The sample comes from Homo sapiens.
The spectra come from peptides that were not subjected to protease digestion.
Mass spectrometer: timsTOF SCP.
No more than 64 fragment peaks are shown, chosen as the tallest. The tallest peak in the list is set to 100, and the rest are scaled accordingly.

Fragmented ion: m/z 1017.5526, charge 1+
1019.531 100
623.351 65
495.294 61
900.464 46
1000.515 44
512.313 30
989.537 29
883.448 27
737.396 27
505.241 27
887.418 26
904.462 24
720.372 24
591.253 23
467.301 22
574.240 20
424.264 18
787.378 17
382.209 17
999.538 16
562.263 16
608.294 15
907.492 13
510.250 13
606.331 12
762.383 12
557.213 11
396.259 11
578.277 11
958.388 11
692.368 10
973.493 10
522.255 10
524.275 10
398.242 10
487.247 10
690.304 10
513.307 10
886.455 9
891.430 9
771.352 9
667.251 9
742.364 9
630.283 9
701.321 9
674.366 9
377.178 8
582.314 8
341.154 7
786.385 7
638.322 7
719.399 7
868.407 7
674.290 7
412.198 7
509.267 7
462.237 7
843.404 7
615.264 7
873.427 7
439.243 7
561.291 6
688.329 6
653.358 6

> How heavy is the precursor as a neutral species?
Using (m/z − 1.00728) × 1, the mass is 1016.545 Da.

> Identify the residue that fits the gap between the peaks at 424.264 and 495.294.
The peaks are 71.030 apart, matching alanine (A) with residue mass 71.037.

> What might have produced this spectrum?
#1 LPVNAQNYV (confident)

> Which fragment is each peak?
| m/z | ion |
|---|---|
| 623.351 | b6 |
| 495.294 | b5 |
| 900.464 | b8 |
| 1000.515 | parent-NH3 |
| 883.448 | b8-NH3 |
| 737.396 | b7 |
| 505.241 | y4-H2O |
| 887.418 | y8-NH3 |
| 904.462 | y8 |
| 720.372 | b7-NH3 |
| 467.301 | a5 |
| 424.264 | b4 |
| 382.209 | int(PVNA) |
| 999.538 | parent-H2O |
| 606.331 | b6-NH3 |
| 396.259 | a4 |
| 377.178 | y3-H2O |
| 719.399 | b7-H2O |